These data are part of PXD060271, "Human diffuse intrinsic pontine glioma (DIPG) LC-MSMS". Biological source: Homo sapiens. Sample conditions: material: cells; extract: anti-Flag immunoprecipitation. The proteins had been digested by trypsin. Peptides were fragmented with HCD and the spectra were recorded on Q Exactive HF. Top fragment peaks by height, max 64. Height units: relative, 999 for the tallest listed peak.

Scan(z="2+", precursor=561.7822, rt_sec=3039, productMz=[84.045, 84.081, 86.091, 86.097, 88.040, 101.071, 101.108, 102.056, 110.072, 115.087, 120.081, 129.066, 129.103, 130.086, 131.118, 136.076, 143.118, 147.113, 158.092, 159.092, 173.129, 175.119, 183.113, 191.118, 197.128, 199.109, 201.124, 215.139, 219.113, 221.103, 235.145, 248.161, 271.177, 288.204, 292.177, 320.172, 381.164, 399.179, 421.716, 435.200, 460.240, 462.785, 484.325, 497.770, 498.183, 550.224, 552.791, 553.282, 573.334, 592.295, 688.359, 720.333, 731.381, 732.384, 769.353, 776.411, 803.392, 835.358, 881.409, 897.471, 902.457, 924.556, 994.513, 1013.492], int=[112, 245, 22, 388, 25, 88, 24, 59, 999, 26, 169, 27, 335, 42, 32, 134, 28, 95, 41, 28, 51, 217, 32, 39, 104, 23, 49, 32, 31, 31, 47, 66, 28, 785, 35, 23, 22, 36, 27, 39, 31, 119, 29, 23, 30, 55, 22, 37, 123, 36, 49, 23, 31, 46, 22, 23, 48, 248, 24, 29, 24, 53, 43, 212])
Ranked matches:
1. HT(-h2o)VDDGLDIR | probable
PTMs: dehydration on T2
Elemental formula: C47H75N15O17
Calculated monoisotopic mass: 1121.5465 Da
Error: +2.9 ppm
Share of listed intensity explained: 53%
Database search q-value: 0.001
From protein: Cullin-associated NEDD8-dissociated protein 1 (CAND1, Q86VP6)
Location: 1073-1082
Organism: Homo sapiens
Order not fixed by the main ion series: H1-T2, G6-L7
Ion assignments: 86.097 imm. L/I | 88.040 imm. D | 110.072 imm. H | 158.092 y1-NH3 | 175.119 y1 | 183.113 int(T(-h2o)V) | 221.103 b2 | 271.177 y2-NH3 | 288.204 y2 | 292.177 a3 | 320.172 b3 | 435.200 b4 | 550.224 b5 | 573.334 y5 | 688.359 y6 | 720.333 b7 | 803.392 y7 | 835.358 b8 | 902.457 y8